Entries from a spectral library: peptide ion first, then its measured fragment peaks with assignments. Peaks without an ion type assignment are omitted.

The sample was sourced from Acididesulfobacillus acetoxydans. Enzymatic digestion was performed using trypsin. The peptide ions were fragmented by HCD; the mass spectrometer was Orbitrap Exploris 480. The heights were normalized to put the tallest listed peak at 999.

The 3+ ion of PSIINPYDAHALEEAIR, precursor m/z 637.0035
110.07 <197> = immonium H
136.08 <69> = immonium Y
157.10 <164> = a2
167.08 <197> = b2-H2O
173.13 <86> = int(SI-CO)
175.12 <124> = y1
185.09 <419> = b2
201.13 <77> = int(SI)
209.11 <62> = int(AH)
228.14 <78> = int(IN)
280.17 <239> = b3-H2O
298.18 <303> = b3
359.24 <54> = y3
376.15 <96> = int(PYD)
383.27 <63> = a4
411.27 <54> = b4
469.76 <109> = y8++
488.29 <92> = y4
505.28 <120> = y9++
508.28 <59> = b5-NH3
525.30 <99> = b5
554.78 <43> = b10++
562.79 <54> = y10++
590.30 <46> = b11++
617.33 <135> = y5
644.32 <90> = y11++
683.85 <56> = y12-H2O++
692.85 <999> = y12++
730.41 <254> = y6
740.87 <56> = y13-H2O++
741.36 <142> = y13-NH3++
749.87 <493> = y13++
797.91 <59> = y14-NH3++
801.45 <422> = y7
806.41 <233> = y14++
806.92 <252> = y14++ M+1
862.96 <91> = y15++
897.97 <45> = y16-NH3++
906.48 <121> = y16++
938.51 <212> = y8
971.50 <46> = b9
1009.55 <158> = y9
1124.57 <161> = y10
1384.70 <225> = y12
Est. probability: 99%

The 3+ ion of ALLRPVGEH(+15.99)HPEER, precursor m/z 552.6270
102.06 <90> = immonium E
110.07 <397> = immonium H
157.13 <444> = a2
175.12 <230> = y1
185.13 <116> = b2
265.63 <241> = y4++
304.16 <198> = y2
334.16 <350> = y5++
410.69 <70> = y6++
433.21 <65> = y3
454.32 <94> = b4
528.95 <109> = y13+++
530.26 <999> = y4
546.63 <163> = parent-H2O+++
546.96 <225> = parent-NH3+++
563.81 <242> = b10++
601.78 <80> = y10++
602.29 <80> = y10++ M+1
650.44 <83> = b6
667.32 <72> = y5
671.32 <89> = y11-NH3++
679.84 <159> = y11++
727.87 <100> = y12-NH3++
736.38 <998> = y12++
741.38 <76> = b13++
792.92 <199> = y13++
836.50 <166> = b8
989.55 <402> = b9
1126.63 <59> = b10
1202.56 <71> = y10
Est. probability: 90%

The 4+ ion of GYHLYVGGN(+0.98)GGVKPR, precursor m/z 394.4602
110.07 <215> = immonium H
136.08 <405> = immonium Y
175.12 <72> = y1
272.17 <264> = y2
278.68 <82> = y5++
307.19 <455> = y6++
340.14 <82> = b3-H2O
358.15 <329> = b3
364.71 <579> = y7++
400.27 <262> = y3
413.22 <78> = y9-NH3++
421.73 <999> = y9++
471.24 <310> = b4
499.34 <92> = y4
556.36 <191> = y5
577.28 <212> = int(YHLY)
606.31 <115> = a5
613.38 <231> = y6
634.30 <324> = b5
728.41 <82> = y7
842.45 <66> = y9
Est. probability: 99%